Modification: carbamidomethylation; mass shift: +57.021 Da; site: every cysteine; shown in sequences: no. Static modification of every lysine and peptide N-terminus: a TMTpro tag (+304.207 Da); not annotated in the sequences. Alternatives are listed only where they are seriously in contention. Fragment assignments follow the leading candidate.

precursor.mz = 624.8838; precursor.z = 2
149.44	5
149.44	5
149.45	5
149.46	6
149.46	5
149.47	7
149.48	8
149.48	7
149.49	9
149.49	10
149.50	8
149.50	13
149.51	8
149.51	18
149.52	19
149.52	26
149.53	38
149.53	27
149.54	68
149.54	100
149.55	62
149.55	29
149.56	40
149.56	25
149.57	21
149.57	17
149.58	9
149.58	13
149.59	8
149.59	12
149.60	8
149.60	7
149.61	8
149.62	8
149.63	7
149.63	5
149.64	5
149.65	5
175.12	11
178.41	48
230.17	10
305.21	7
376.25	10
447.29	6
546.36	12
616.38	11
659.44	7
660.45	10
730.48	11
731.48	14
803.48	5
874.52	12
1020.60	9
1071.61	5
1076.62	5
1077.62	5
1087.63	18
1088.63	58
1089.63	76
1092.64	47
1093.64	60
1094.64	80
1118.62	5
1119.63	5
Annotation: {"y1": 175.12, "intact tag": 305.21, "b1": 376.25, "b2": 447.29, "b3": 546.36, "b4": 659.44, "b5": 730.48}
Leading candidate: AAVLAIGSSR
ID confidence: 0.70

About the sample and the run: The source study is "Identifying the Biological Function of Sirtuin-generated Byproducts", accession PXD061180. The analysed material came from Homo sapiens. The digesting enzyme was trypsin. Note that the data were acquired on Orbitrap Fusion Lumos with HCD fragmentation.